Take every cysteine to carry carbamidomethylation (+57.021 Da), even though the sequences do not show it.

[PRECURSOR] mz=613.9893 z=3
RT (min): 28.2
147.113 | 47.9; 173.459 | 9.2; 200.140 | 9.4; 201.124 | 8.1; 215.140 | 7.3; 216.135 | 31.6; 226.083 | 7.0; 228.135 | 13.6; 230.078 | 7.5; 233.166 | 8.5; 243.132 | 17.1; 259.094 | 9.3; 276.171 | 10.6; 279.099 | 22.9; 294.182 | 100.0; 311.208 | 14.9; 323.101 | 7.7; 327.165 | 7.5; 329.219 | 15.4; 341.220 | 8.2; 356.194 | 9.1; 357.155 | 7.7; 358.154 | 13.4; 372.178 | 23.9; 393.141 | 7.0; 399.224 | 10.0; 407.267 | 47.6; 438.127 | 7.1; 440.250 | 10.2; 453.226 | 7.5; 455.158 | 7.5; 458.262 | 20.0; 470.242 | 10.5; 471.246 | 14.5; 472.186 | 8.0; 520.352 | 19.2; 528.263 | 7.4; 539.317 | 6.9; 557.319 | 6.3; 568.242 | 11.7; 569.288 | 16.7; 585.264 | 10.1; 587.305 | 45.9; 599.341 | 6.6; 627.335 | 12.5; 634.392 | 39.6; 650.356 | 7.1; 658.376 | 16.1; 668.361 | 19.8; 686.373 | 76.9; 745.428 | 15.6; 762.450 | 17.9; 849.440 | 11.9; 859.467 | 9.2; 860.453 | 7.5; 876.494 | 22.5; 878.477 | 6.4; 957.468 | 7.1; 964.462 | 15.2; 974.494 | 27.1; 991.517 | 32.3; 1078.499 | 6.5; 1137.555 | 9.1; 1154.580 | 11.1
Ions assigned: 294.182 [y2]; 686.373 [b6]; 147.113 [y1]; 407.267 [y3]; 587.305 [b5]; 634.392 [y5]; 991.517 [y8]; 216.135 [b2]; 974.494 [y8-NH3]; 372.178 [LEE internal]; 279.099 [YD internal]; 876.494 [y7]; 458.262 [b4]; 668.361 [b6-H2O]; 520.352 [y4]; 762.450 [y6]; 569.288 [b5-H2O]; 658.376 [a6]; 745.428 [y6-NH3]; 329.219 [b3]; 964.462 [b8]; 311.208 [b3-H2O]; 471.246 [LEEV internal]; 228.135 [NI internal]; 627.335 [y10++]; 849.440 [b7]; 1154.580 [y9]; 276.171 [y2-H2O]; 440.250 [b4-H2O]; 200.140 [NI-CO internal]; 259.094 [EE internal]; 859.467 [y7-NH3]; 356.194 [QNI internal]; 1137.555 [y9-NH3]; 341.220 [NII internal]; 357.155 [NQN internal]; 230.078 [DN internal]; 393.141 [YDN internal]; 1078.499 [b9]
Rank 1: SKLEEVYDNQNIIFK (99%)
Modified residues: none
Theoretical neutral mass: 1838.9414 Da
Mass error: +2.5 ppm
Matched intensity: 80%
Protein match: MORN repeat protein (HMPREF0397_0213, D5RAH8)
Protein positions: 209-223
Species: Fusobacterium nucleatum
Neutral mass: 1838.946 Da

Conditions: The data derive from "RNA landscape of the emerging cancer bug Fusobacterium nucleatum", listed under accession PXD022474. Organism: Fusobacterium nucleatum subsp. nucleatum ATCC 23726. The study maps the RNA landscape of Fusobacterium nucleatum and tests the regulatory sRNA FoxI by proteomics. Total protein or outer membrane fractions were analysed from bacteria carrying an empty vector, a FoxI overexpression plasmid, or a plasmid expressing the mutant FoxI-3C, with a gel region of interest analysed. Sample details: strain: ATCC 23726. The peptides result from digestion with trypsin. Which instrument and fragmentation? Orbitrap Fusion and HCD.